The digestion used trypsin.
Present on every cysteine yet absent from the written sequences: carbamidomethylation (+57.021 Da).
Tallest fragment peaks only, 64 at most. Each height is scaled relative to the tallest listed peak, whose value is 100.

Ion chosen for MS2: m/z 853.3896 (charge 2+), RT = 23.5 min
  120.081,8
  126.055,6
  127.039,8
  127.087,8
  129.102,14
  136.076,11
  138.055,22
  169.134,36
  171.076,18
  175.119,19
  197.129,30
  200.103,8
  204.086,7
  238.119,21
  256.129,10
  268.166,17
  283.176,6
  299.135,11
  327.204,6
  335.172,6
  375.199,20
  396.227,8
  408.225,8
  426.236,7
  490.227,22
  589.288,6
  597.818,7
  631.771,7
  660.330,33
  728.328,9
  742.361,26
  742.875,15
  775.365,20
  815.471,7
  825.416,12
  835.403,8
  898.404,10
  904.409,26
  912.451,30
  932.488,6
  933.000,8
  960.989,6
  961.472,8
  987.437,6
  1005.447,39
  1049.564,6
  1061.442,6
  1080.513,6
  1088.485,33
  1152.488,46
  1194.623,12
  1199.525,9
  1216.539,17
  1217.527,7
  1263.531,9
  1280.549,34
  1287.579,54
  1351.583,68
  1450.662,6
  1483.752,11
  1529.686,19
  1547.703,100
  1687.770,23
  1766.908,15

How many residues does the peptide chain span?
Peptide length = 16 residues.

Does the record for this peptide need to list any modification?
Yes, the peptide carries oxidation on M7.

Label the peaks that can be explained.
175.119,y1 +R
375.199,y3 +AE
490.227,y4 +D
589.288,y5 +V
660.330,y6 +A
775.365,y7 +D
904.409,y8 +E
1005.447,y9 +T
1152.488,y10 +M(+15.99)
1280.549,y11 +Q
1351.583,y12 +A
1450.662,y13 +V
1547.703,y14 +P
256.129,b3 +GTP
426.236,b5 +VA
1216.539,b12
987.437,y9-H2O
1088.485,y10-CH4SO
1263.531,y11-NH3
631.771,y11-H2O++
1287.579,y12-CH4SO
1529.686,y14-H2O
238.119,b3-H2O
408.225,b5-H2O
1199.525,b12-NH3
169.134,int PV-CO
197.129,int PV
200.103,int AQ
268.166,int PVA
396.227,int PVAQ

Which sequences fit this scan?
GTPVAQM(+15.99)TEDAVDAER
Probability: 99%

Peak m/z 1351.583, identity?
m/z 1351.583, ion y12, the last 12 residues (AQMTEDAVDAER), charge 1+.